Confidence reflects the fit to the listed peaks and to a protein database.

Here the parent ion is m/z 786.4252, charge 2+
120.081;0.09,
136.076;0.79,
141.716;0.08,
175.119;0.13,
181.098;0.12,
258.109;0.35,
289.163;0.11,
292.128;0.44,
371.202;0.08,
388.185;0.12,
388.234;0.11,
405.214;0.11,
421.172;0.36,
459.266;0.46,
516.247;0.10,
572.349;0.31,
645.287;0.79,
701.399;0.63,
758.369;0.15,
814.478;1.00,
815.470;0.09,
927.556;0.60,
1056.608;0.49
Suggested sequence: [-17.0265]-QIYQEIIELAVNR (near certain)
Modified residues: cyclisation to pyroglutamate on the N-terminus
Precursor mass error: +0.2 ppm
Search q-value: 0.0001
Measured neutral mass: 1570.836 Da
Residues whose order the peaks leave open: Q1-Y3
Assignments:
136.076 → immonium Y
175.119 → y(1)
258.109 → int QE
289.163 → y(2)
292.128 → int YQ
371.202 → y(3)-NH3
388.185 → b(3)
388.234 → y(3)
405.214 → int IYQ
421.172 → int YQE
459.266 → y(4)
516.247 → b(4)
572.349 → y(5)
645.287 → b(5)
701.399 → y(6)
758.369 → b(6)
814.478 → y(7)
927.556 → y(8)
1056.608 → y(9)

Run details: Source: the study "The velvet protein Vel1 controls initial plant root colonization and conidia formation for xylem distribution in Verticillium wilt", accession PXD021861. Origin (species): Verticillium dahliae JR2. Experimental condition: strain: JR2; material: mycelium; medium: potato dextrose medium; time: 72 h growth; extract: GFP-Trap affinity pull-down. The proteins underwent trypsin digestion. MS used: Q Exactive HF. The software merged each recognised isotope cluster into one peak at charge 1.